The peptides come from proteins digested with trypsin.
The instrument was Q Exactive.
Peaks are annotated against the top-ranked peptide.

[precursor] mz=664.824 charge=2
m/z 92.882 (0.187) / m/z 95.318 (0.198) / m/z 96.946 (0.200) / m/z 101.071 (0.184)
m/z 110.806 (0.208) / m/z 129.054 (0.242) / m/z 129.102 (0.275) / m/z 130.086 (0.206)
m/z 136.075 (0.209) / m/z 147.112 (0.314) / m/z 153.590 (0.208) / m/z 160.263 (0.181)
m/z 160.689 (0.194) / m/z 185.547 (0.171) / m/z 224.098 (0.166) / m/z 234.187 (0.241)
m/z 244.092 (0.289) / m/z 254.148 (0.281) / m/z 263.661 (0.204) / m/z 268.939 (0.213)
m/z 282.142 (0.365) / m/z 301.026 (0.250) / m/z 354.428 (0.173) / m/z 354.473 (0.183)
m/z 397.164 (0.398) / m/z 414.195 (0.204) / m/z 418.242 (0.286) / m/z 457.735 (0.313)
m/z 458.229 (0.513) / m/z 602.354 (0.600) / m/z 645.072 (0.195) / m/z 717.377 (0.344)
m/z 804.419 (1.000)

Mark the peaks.
| m/z | ion |
|---|---|
| 147.112 | y1 +K |
| 418.242 | y3 +RD |
| 602.354 | y5 +AI |
| 717.377 | y6 +D |
| 804.419 | y7 +S |
| 282.142 | b3 +(-17.03)-QGL |
| 397.164 | b4 +D |
| 129.102 | y1-H2O |
| 130.086 | y1-NH3 |
| 457.735 | y8-H2O 2+ |
| 458.229 | y8-NH3 2+ |
| 254.148 | a3 |
| 244.092 | int(DQ) |
| 414.195 | int(GLDQ) |

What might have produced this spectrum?
(-17.03)-QGLDQSDAIRDK
Conf.: confident

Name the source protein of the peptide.
peptidylprolyl isomerase (NITMOv2_4628, A0A0K2GJH1), residues 90 to 101.